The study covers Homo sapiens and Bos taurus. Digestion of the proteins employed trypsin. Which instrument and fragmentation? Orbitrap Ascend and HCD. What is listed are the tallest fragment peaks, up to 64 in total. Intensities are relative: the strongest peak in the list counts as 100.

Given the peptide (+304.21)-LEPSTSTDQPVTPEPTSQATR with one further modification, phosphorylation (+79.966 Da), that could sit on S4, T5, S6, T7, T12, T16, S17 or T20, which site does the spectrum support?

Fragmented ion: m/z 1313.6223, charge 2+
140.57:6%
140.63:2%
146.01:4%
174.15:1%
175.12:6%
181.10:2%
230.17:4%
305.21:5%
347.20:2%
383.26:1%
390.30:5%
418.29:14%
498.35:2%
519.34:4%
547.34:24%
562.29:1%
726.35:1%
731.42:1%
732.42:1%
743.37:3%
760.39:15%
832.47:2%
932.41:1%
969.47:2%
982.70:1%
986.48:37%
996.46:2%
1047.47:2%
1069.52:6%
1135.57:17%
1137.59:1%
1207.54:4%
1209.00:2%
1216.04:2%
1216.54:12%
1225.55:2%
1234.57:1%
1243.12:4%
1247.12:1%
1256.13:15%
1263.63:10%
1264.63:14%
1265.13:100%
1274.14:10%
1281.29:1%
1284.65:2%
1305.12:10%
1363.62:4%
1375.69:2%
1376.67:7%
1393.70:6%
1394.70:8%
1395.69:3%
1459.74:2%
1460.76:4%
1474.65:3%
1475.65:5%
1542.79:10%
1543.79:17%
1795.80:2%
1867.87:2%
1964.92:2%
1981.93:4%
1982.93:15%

y_7 at 760.39 and y_9 at 986.48: consistent with T12, not with T16. T12 accounts for b_8 at 1135.57, b_9 at 1263.63 and y_12 at 1363.62, which T7 cannot do. A modification at T12 accounts for y_5 at 562.29, y_7 at 760.39 and y_9 at 986.48, whereas one at S17 does not. The peptide is (+304.21)-LEPSTSTDQPVT(+79.97)PEPTSQATR, with the modification on T12.

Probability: 99%
Ion assignments: 175.12 is y_1, 305.21 is intact tag, 347.20 is y_3, 390.30 is a_1, 418.29 is b_1, 519.34 is a_2, 547.34 is b_2, 562.29 is y_5, 731.42 is b_4, 743.37 is y_7-NH3, 760.39 is y_7, 832.47 is b_5, 986.48 is y_9, 1069.52 is y_10-H3PO4, 1135.57 is b_8, 1263.63 is b_9, 1264.63 is p-H3PO4++, 1305.12 is p-NH3++, 1363.62 is y_12, 1393.70 is y_13-H3PO4, 1394.70 is y_13-H3PO4 isotope, 1459.74 is b_11, 1474.65 is y_13-NH3, 1475.65 is y_13-NH3 isotope, 1542.79 is b_12-H3PO4, 1543.79 is b_12-H3PO4 isotope, 1981.93 is y_19-H3PO4